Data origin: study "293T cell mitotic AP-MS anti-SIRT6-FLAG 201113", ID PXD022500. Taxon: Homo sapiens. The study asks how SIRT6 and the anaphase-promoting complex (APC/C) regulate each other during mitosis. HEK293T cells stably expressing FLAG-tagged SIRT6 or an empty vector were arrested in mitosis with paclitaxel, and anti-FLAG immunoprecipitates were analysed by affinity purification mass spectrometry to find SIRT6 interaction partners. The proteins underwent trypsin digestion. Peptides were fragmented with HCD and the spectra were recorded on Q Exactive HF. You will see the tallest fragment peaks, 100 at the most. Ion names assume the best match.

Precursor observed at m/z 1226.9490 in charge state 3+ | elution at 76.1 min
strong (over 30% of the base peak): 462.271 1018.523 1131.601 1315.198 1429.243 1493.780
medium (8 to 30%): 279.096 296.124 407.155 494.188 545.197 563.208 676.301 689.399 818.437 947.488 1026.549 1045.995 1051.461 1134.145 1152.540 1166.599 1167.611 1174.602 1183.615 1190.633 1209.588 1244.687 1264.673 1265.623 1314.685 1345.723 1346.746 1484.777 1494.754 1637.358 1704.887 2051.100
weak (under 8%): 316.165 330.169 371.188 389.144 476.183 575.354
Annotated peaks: {"462.271": "y4", "575.354": "y5", "689.399": "y6", "818.437": "y7", "947.488": "y8", "1018.523": "y9", "1131.601": "y10", "1244.687": "y11", "1345.723": "y12", "2051.100": "y18", "1190.633": "y21 2+", "1314.685": "y23 2+", "279.096": "b2", "407.155": "b3", "494.188": "b4", "1051.461": "b9", "1484.777": "y26-NH3 2+", "389.144": "b3-H2O", "476.183": "b4-H2O", "563.208": "b5-H2O", "676.301": "b6-H2O", "1265.623": "b22-H2O 2+", "316.165": "int(PFA)", "1315.198": "y23 2+ iso1"}
Assignment: DYQSSLEDLTFNSKPHINMLTILAEENLPFAK
Match confidence: fairly confident
Calculated monoisotopic mass: 3677.8287 Da; Matched intensity: 63%; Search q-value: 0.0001; From protein: Pre-mRNA cleavage complex 2 protein Pcf11 (PCF11, O94913); Location: 21-52; Neutral mass: 3677.825 Da; Order not shown by the fragments: D1-Y2, S5-L9, T10-F11, N12-K14, P15-L20, P29-K32